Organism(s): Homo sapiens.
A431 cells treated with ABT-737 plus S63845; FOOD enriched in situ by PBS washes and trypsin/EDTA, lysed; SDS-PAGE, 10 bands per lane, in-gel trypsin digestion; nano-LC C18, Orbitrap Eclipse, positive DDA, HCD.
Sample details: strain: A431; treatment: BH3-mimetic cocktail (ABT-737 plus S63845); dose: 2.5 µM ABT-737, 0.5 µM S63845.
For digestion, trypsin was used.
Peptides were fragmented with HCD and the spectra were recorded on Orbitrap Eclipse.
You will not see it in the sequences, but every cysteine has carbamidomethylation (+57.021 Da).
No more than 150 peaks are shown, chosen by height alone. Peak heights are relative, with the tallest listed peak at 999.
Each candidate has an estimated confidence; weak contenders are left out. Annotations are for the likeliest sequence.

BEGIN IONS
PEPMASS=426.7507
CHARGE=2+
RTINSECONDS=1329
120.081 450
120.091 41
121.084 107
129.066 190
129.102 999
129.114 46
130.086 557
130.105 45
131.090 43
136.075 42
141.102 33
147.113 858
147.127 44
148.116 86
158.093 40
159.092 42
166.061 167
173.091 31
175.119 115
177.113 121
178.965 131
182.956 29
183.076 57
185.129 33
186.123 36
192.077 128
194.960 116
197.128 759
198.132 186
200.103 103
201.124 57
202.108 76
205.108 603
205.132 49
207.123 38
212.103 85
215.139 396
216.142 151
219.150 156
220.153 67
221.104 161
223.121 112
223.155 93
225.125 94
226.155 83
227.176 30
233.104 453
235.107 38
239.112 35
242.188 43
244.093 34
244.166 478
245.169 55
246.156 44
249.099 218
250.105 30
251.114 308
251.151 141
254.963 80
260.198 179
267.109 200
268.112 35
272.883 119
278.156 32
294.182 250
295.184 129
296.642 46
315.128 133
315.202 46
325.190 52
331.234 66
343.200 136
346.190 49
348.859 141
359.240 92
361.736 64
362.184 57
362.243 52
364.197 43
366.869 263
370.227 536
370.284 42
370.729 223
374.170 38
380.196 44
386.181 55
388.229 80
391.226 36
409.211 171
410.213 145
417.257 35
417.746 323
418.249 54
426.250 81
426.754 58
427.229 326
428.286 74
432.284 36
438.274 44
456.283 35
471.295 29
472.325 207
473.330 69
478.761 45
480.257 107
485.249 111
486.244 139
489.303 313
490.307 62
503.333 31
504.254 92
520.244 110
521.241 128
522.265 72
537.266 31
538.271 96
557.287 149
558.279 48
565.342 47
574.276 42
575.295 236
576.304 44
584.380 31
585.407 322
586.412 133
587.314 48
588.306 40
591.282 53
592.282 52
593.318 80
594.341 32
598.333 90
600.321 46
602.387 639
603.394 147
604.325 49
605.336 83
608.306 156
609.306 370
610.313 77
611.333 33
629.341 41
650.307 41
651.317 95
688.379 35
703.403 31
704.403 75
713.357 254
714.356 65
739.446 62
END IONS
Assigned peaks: 129.102 = y1-18; 130.086 = y1-17; 130.105 = y1-18 M+1; 131.090 = y1-17 M+1; 147.113 = y1; 148.116 = y1 M+1; 202.108 = b4-18^2; 223.121 = a2; 233.104 = b2-18; 242.188 = y2-18; 251.114 = b2; 260.198 = y2; 331.234 = y3; 343.200 = int. LGTA; 346.190 = b3-18; 364.197 = b3; 370.227 = y7^2; 370.729 = y7^2 M+1; 417.746 = precursor-18^2; 418.249 = precursor-18^2 M+1; 432.284 = y4; 471.295 = y5-18; 489.303 = y5; 490.307 = y5 M+1; 504.254 = b5-18; 522.265 = b5; 575.295 = b6-18; 576.304 = b6-18 M+1; 584.380 = y6-18; 602.387 = y6; 603.394 = y6 M+1; 688.379 = b7-18; 739.446 = y7
Sequence: [Acetyl]-AHLGTALK (0.85) / something else (0.15)
Chemical formula: C38H65N11O11
Monoisotopic mass: 851.4865 Da
Matched intensity: 35%
Bonds covered: 7 of 7
From protein: Small ribosomal subunit protein uS12 (RPS23, P62266)
Observed mass: 851.487 Da
Stretches of unproven order: none